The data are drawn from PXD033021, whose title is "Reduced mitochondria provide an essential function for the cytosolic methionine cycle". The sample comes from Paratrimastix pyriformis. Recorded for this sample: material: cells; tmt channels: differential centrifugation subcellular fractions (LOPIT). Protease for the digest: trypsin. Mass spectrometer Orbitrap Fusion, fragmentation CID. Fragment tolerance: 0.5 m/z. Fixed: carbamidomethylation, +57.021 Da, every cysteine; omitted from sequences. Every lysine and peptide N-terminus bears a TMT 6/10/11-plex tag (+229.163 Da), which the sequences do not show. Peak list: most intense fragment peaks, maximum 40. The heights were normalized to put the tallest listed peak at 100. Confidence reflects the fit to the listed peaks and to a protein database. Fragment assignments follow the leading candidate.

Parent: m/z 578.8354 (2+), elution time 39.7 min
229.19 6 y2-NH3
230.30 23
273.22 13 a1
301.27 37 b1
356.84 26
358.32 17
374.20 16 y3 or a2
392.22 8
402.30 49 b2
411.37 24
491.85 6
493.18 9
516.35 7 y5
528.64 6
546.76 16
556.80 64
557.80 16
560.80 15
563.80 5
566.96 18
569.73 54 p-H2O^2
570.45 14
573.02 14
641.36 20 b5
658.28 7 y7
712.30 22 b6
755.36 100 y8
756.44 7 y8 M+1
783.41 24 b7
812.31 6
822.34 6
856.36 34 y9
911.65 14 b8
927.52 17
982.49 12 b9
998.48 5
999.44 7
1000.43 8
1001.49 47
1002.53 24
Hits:
#1 ATPAAAAQAR (prob. 0.99)
Mods: only the fixed ones; Error: -0.1 ppm; Intensity explained: 51%; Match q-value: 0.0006; From protein: Telomere length regulation protein conserved domain-containing protein (PAPYR_6930, A0ABQ8UE57); Taxon: Paratrimastix pyriformis; Order not fixed by the main ion series: none